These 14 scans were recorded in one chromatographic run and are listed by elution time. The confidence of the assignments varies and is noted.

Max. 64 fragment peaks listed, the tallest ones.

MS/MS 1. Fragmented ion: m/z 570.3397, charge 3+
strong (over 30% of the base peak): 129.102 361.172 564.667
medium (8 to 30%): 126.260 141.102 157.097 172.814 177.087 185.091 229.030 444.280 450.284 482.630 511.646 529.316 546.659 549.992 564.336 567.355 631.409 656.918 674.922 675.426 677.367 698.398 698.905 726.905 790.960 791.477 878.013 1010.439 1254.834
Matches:
  KK(cam)VAVVRTPPKSPSSA: very low, 20%
  KKVAVVRTPPK(cam)SPSSA: very low, 15%
  anything else: moderate, 65%
Same sequence; the site is what is uncertain.
Precursor neutral mass: 1707.997 Da
Peak annotations (best match): 177.087 [y2], 361.172 [y4], 564.336 [precursor-H2O³⁺], 564.667 [precursor-NH3³⁺], 567.355 [b10²⁺], 631.409 [b11²⁺], 674.922 [b12²⁺], 675.426 [b12²⁺+i], 698.398 [y14²⁺], 698.905 [y14²⁺+i], 790.960 [y15²⁺]

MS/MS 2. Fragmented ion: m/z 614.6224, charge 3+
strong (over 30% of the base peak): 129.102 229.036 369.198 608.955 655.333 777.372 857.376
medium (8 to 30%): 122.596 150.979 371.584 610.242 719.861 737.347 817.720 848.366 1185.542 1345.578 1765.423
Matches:
  KC(cam)DEPILSN(deam)RSGDHRG: moderate, 80%
  anything else: very low, 20%
Precursor neutral mass: 1840.845 Da
Peak annotations: 369.198 [y3], 608.955 [precursor-NH3³⁺], 655.333 [y12²⁺], 719.861 [y13²⁺], 737.347 [b13²⁺], 777.372 [y14²⁺], 848.366 [y15-H2O²⁺], 857.376 [y15²⁺]

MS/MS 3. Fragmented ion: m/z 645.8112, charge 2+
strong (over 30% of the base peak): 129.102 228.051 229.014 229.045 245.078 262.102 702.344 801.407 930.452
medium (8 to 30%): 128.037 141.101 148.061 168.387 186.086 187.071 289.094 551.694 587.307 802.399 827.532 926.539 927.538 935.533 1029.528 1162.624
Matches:
  KVGGTSD(cam)VEVNE: low, 40%
  (cam)-KVGGTSDVEVNE: very low, 5%
  anything else: low, 55%
Same sequence; the site is what is uncertain.
Precursor neutral mass: 1289.608 Da
Peak annotations (best match): 148.061 [y1], 245.078 [y2-NH3], 262.102 [y2], 702.344 [b7], 801.407 [b8], 930.452 [b9], 1029.528 [b10]

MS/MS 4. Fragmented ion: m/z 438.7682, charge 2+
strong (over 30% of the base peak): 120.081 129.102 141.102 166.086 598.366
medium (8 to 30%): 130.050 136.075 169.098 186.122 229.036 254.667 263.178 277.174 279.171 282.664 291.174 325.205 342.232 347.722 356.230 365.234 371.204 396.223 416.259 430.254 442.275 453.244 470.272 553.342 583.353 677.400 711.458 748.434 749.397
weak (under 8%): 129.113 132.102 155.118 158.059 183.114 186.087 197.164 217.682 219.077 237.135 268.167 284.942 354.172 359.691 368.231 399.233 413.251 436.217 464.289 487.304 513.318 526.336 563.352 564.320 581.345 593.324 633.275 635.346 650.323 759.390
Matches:
  KANVK(cam)IF: high, 85%
  anything else: very low, 15%
Calculated monoisotopic mass: 875.5229 Da
Organism: Homo sapiens
Precursor neutral mass: 875.522 Da
Peak annotations: 120.081 [F immonium], 166.086 [y1], 183.114 [b2-NH3], 279.171 [y2], 291.174 [b5-NH3²⁺], 347.722 [b6-NH3²⁺], 356.230 [b6²⁺], 396.223 [b4-NH3], 399.233 [int NVK(cam)], 413.251 [b4], 430.254 [precursor-NH3²⁺], 464.289 [y3], 470.272 [int ANVK(cam)], 563.352 [y4], 581.345 [b5-NH3], 598.366 [b5], 677.400 [y5], 711.458 [b6], 748.434 [y6]

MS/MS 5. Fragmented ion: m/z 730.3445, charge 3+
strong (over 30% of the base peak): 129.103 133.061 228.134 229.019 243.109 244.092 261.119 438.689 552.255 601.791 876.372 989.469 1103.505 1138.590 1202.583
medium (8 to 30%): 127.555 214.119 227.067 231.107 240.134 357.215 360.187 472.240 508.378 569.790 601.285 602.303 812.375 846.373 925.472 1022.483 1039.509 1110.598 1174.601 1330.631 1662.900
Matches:
  KEVDEQM(ox)LNVQNKNSSYF: high, 90%
Calculated monoisotopic mass: 2188.0106 Da
Precursor neutral mass: 2188.012 Da
Cleavage: one end was not made by the enzyme
Peak annotations: 214.119 [int NV], 228.134 [int LN], 240.134 [b2-H2O], 243.109 [int QN], 357.215 [b3], 438.689 [b7²⁺], 472.240 [b4], 552.255 [b9²⁺], 601.285 [b5], 601.791 [b10²⁺], 812.375 [b7-CH4SO], 876.372 [b7], 989.469 [b8], 1039.509 [b9-CH4SO], 1103.505 [b9], 1202.583 [b10], 1330.631 [b11]

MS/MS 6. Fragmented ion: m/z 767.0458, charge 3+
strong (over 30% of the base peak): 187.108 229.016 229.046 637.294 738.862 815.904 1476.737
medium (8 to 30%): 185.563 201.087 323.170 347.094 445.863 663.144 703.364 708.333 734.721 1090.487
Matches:
  KAEPPKAPEQEQ(deam)AAPGPAAGGEAP: very low, 25%
  KAEPPKAPEQ(deam)EQAAPGPAAGGEAP: very low, 25%
  anything else: low, 50%
Same sequence; the site is what is uncertain.
Precursor neutral mass: 2298.116 Da
Peak annotations (best match): 187.108 [y2], 201.087 [int AE], 323.170 [int APGP], 703.364 [b13²⁺], 708.333 [y9-H2O], 738.862 [b14²⁺], 815.904 [b16²⁺], 1476.737 [b14]

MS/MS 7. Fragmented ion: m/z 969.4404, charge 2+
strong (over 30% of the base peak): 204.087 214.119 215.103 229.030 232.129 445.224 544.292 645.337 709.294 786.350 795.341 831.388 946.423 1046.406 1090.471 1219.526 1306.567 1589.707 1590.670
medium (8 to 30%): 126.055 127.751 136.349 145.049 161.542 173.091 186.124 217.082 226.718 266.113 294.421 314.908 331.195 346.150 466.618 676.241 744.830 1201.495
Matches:
  (cam)-KC(cam)VVTGEDGSESEATVNV: high, 90%
Calculated monoisotopic mass: 1936.8684 Da
Organism: Homo sapiens
Precursor neutral mass: 1936.866 Da
Peak annotations: 173.091 [int AT], 186.124 [b1], 214.119 [y2-H2O], 215.103 [y2-NH3], 217.082 [int SE], 232.129 [y2], 331.195 [y3], 346.150 [b2], 445.224 [b3], 544.292 [b4], 645.337 [b5], 709.294 [b13-H2O²⁺], 744.830 [b14-H2O²⁺], 795.341 [b15-H2O²⁺], 831.388 [b7], 946.423 [b8], 1090.471 [b10], 1201.495 [b11-H2O], 1219.526 [b11], 1306.567 [b12], 1590.670 [b15-NH3]

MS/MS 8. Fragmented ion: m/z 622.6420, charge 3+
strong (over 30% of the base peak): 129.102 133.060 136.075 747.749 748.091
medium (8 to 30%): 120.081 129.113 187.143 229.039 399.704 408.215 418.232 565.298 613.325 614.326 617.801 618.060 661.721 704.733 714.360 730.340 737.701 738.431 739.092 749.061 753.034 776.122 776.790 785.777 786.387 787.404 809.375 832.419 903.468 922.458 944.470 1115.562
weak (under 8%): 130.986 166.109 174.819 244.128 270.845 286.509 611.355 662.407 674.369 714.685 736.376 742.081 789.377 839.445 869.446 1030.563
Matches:
  KN(deam)KDDQITLDEFKEAA: moderate, 80%
  KNKDDQ(deam)ITLDEFKEAA: very low, 5%
Same sequence; the site is what is uncertain.
Organism: Homo sapiens
Precursor neutral mass: 1864.904 Da
Peak annotations (best match): 120.081 [F immonium], 244.128 [b2], 418.232 [y4], 565.298 [y5], 730.340 [b6], 809.375 [y7], 922.458 [y8], 944.470 [b8]

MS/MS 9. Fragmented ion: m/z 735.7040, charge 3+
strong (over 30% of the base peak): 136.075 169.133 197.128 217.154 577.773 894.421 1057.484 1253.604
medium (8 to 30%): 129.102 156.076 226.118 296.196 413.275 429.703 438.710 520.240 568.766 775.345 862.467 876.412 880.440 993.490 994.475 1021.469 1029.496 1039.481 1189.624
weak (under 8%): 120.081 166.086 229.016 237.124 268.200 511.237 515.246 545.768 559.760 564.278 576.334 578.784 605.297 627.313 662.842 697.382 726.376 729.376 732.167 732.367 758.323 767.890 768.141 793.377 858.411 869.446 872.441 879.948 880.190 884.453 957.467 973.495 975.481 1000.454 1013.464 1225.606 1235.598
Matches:
  KMADSGGQPQLTQPGKLTEAF via the M+1 peak: high, 90%
Calculated monoisotopic mass: 2203.0943 Da
Organism: Homo sapiens
Precursor neutral mass: 2204.090 Da (M+1 peak)
Peak annotations: 120.081 [F immonium], 166.086 [y1], 237.124 [y2], 729.376 [precursor-H2O³⁺], 758.323 [b8-NH3], 775.345 [b8], 862.467 [y8], 869.446 [b17²⁺], 879.948 [y17²⁺], 973.495 [y9-NH3], 975.481 [b19-H2O²⁺], 1000.454 [b10], 1029.496 [y20-H2O²⁺]

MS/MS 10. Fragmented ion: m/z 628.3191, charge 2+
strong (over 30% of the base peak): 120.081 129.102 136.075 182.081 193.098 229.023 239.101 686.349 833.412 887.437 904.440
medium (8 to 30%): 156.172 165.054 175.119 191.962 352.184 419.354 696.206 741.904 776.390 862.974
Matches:
  KLSQNN(deam)FALGY: low, 45%
  KLSQN(deam)NFALGY: low, 40%
  KLSQ(deam)NNFALGY: very low, 10%
Same sequence; the site is what is uncertain.
Organism: Homo sapiens
Precursor neutral mass: 1254.624 Da
Peak annotations (best match): 120.081 [F immonium], 136.075 [Y immonium], 182.081 [y1], 239.101 [y2], 352.184 [y3], 686.349 [b6], 833.412 [b7], 887.437 [b8-NH3], 904.440 [b8]

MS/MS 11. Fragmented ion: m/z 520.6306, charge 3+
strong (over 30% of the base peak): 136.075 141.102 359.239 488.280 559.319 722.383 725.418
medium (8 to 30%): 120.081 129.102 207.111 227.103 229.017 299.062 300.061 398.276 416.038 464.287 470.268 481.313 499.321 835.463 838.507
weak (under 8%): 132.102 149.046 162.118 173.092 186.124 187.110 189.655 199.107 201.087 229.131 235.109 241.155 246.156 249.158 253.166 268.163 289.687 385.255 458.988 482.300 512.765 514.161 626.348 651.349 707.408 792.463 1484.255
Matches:
  (cam)-KVLTPELYAELRA: moderate, 80%
  K(cam)VLTPELYAELRA: very low, 10%
Same sequence; the site is what is uncertain.
Organism: Homo sapiens
Precursor neutral mass: 1558.870 Da
Peak annotations (best match): 136.075 [Y immonium], 173.092 [int AE-CO], 186.124 [b1], 199.107 [int TP], 201.087 [int AE], 207.111 [int YA-CO], 227.103 [int PE], 229.131 [y2-NH3], 235.109 [int YA], 246.156 [y2], 268.163 [b2-NH3], 289.687 [b5-H2O²⁺], 359.239 [y3], 398.276 [b3], 470.268 [y4-H2O], 481.313 [b4-H2O], 482.300 [b4-NH3], 488.280 [y4], 499.321 [b4], 559.319 [y5], 707.408 [b6-H2O], 722.383 [y6], 725.418 [b6], 835.463 [y7], 838.507 [b7]

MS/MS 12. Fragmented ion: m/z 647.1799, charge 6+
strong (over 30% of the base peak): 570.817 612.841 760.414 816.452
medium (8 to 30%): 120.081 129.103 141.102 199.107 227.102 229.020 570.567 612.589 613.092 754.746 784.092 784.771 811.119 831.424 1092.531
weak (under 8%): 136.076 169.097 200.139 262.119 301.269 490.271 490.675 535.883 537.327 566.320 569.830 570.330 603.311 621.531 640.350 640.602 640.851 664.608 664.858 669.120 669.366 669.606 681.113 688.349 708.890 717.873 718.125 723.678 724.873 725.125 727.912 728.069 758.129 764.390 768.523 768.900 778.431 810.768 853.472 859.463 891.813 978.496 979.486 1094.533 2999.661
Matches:
  KSQSLTN(deam)AFNLPEPAPPRPSLSQDEVKAETIRSLR: low, 60%
  KSQ(deam)SLTNAFNLPEPAPPRPSLSQDEVKAETIRSLR: very low, 25%
  anything else: very low, 15%
Same sequence; the site is what is uncertain.
Organism: Homo sapiens
Precursor neutral mass: 3877.036 Da
Peak annotations (best match): 120.081 [F immonium], 141.102 [int PA-CO], 169.097 [int PA], 199.107 [b2-NH3], 200.139 [int KA], 227.102 [int PE], 262.119 [int FN], 537.327 [y9²⁺], 603.311 [b11²⁺], 708.890 [y12²⁺], 728.069 [y19³⁺], 760.414 [y20³⁺], 784.092 [y21³⁺], 816.452 [y14²⁺], 831.424 [b8], 859.463 [y23³⁺], 891.813 [y24³⁺], 978.496 [b9], 1092.531 [b10]

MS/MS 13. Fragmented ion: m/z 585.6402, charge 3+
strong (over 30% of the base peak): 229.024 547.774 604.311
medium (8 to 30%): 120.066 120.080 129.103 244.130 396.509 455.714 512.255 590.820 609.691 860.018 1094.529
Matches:
  KN(deam)GGLGHMNIALLSDLT: moderate, 80%
  anything else: very low, 20%
Precursor neutral mass: 1753.899 Da
Peak annotations: 120.066 [y1], 244.130 [b2], 455.714 [b9²⁺], 512.255 [b10²⁺], 547.774 [b11²⁺], 604.311 [b12²⁺], 1094.529 [b11]

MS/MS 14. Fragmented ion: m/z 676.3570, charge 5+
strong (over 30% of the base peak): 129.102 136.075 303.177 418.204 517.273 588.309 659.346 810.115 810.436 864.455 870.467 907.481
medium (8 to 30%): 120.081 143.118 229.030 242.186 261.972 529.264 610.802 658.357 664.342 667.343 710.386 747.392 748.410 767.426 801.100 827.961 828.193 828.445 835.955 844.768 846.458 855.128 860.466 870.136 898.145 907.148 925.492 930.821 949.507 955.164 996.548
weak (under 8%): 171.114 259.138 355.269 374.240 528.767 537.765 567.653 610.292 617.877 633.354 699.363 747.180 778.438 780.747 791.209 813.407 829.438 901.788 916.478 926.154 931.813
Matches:
  KLLYN(deam)NVSNFGRLASTLVHLGEYQAAVDGAR: moderate, 70%
  KLLYNN(deam)VSNFGRLASTLVHLGEYQAAVDGAR: very low, 20%
  anything else: very low, 10%
Same sequence; the site is what is uncertain.
Organism: Homo sapiens
Precursor neutral mass: 3376.749 Da
Peak annotations (best match): 120.081 [F immonium], 136.075 [Y immonium], 143.118 [int LG-CO], 171.114 [int LG], 242.186 [b2], 259.138 [y5²⁺], 303.177 [y3], 355.269 [b3], 418.204 [y4], 517.273 [y5], 588.309 [y6], 633.354 [b5], 659.346 [y7], 710.386 [b19³⁺], 829.438 [b7-NH3], 844.768 [y24³⁺], 864.455 [b23³⁺], 907.148 [b24³⁺], 907.481 [b24³⁺+i], 916.478 [b8-NH3], 930.821 [b25³⁺], 996.548 [b18²⁺]

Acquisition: Sample species: Homo sapiens. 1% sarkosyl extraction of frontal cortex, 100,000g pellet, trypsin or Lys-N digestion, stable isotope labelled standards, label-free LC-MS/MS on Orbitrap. Experimental condition: material: frontal cortex; clinical group: Alzheimer's disease. For digestion, Lys-N was used. Spectra were acquired by HCD fragmentation; the instrument was Orbitrap Eclipse.